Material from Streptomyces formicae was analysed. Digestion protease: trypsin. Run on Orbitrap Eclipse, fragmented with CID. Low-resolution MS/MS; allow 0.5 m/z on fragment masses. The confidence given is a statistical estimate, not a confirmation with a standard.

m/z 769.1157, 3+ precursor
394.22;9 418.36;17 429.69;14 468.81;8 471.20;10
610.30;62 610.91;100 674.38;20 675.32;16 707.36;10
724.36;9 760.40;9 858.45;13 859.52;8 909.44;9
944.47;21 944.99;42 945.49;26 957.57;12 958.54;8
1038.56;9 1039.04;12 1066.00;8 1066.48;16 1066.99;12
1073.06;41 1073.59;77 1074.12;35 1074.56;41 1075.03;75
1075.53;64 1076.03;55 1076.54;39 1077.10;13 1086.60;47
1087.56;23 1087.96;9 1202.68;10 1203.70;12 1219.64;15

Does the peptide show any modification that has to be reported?
Yes: a TMTpro tag on the N-terminus.

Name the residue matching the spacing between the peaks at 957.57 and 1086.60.
A gap of 129.03 fits glutamate (E), residue mass 129.04.

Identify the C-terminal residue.
Arginine, symbol R.

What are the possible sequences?
[TMTpro]-IAGQIAVEPGEVIPRPQAR, firm

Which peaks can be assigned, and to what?
394.22: b5²⁺, 418.36: b1, 468.81: y8²⁺, 471.20: y4, 610.30: y11²⁺, 674.38: b4, 707.36: y6-NH3, 724.36: y6, 760.40: y14²⁺, 858.45: b6, 859.52: b6 iso1, 944.99: y18²⁺, 957.57: b7, 958.54: b7 iso1, 1066.48: b18²⁺, 1086.60: b8, 1087.56: b8 iso1, 1219.64: y11

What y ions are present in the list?
y4, y6, y8, y11, y14 and y18.

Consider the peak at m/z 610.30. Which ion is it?
The peak at m/z 610.30 is the ion y11²⁺, which here means the last 11 residues (PGEVIPRPQAR), charge 2+.

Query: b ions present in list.
b1, b4, b5, b6, b7, b8 and b18.

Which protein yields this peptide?
3-oxoacyl-[acyl-carrier-protein] synthase 2 (KY5_2468, A0A291Q7I7), residues 52 to 70.